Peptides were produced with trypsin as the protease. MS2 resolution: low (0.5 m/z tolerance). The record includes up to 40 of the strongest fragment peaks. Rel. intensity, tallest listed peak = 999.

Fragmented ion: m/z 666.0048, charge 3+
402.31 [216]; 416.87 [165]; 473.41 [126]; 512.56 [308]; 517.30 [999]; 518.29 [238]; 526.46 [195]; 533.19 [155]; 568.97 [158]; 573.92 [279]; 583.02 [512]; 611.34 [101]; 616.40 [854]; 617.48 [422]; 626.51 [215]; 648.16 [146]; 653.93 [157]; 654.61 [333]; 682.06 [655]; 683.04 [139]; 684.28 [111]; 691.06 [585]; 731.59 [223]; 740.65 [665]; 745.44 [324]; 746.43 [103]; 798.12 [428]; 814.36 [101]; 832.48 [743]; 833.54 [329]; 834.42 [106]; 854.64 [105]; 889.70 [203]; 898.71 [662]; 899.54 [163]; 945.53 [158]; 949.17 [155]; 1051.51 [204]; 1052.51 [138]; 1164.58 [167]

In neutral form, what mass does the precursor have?
Taking the proton mass 1.00728 off the m/z and then multiplying by 3 gives 1994.993 Da.

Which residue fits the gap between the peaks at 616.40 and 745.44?
The residue mass of glutamate (E) is 129.04, which matches the gap of 129.04.

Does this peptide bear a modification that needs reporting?
None to report.

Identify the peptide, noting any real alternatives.
VTEDQLHDILSEVDLNR - secure, 99%

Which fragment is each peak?
mz,ion
402.31,y(3) +LNR
517.30,y(4) +D
616.40,y(5) +V
745.44,y(6) +E
832.48,y(7) +S
416.87,y(7)++
945.53,y(8) +L
473.41,y(8)++
898.71,y(15)++
949.17,y(16)++ +T
1051.51,b(9)
526.46,b(9)++
1164.58,b(10) +L
583.02,b(10)++
626.51,b(11)++ +S
691.06,b(12)++ +E
740.65,b(13)++ +V
798.12,b(14)++ +D
854.64,b(15)++ +L
814.36,y(7)-H2O
889.70,y(15)-H2O++
573.92,b(10)-H2O++
682.06,b(12)-H2O++
731.59,b(13)-H2O++
518.29,y(4) isotope
617.48,y(5) isotope
746.43,y(6) isotope
833.54,y(7) isotope
1052.51,b(9) isotope

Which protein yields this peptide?
Glycerol-3-phosphate dehydrogenase (A0A8W8L148), residues 654 to 670; it is shared, with other genes numbering 1.

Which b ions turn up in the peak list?
b9, b10, b11, b12, b13, b14 and b15.

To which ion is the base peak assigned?
You are looking at y(4) at m/z 517.30, which corresponds to the last 4 residues (DLNR), charge 1+.